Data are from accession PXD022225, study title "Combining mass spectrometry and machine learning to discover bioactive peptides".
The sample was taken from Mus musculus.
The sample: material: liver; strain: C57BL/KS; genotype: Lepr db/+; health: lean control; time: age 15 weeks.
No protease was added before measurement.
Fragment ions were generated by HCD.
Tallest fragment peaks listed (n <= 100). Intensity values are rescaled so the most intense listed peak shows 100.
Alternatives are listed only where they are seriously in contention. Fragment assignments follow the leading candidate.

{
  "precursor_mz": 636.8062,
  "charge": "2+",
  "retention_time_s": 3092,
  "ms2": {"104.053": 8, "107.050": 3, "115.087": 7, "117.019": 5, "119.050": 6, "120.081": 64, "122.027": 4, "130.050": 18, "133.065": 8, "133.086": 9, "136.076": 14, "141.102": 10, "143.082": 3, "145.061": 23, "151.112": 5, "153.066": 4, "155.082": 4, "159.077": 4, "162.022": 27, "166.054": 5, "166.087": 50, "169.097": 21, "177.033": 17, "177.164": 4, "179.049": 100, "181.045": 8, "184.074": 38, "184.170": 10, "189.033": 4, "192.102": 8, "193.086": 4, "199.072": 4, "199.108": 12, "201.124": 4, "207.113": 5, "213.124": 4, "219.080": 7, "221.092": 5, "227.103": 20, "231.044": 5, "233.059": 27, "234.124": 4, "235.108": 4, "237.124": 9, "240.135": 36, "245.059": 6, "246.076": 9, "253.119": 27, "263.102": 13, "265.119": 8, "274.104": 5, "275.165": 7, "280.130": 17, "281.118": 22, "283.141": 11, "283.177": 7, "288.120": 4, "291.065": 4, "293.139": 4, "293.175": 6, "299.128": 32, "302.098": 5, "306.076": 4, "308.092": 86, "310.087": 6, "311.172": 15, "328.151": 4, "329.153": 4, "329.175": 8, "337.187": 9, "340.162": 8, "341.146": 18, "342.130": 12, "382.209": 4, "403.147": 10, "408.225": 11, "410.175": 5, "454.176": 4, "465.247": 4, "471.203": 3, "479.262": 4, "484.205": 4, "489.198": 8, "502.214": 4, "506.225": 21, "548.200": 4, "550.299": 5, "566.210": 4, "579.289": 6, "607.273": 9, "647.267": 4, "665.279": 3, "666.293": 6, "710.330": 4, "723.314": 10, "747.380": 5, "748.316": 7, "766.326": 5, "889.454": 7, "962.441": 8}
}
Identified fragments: imm F at 120.081, y1 at 166.087, b3 at 240.135, y2 at 253.119, b4 at 311.172, internal-PGQ at 283.141, b5 at 408.225, y7 at 723.314, internal-APAP at 337.187, y10 at 962.441, imm M at 104.053, internal-GPGQ at 340.162, a2 at 115.087, b11 at 889.454, a4 at 283.177, y6 at 666.293, b7 at 550.299, y2-H2O at 235.108, b6 at 479.262, internal-PAPAAG at 465.247, b2 at 143.082
Putative IDs:
1. AAPAPAAGPGQMSF 99%
Modifications: none | Theoretical neutral mass: 1271.5969 Da | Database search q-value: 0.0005 | Protein's organism: Mus musculus | Observed mass: 1271.598 Da | Residues the ladder does not order: P9-Q11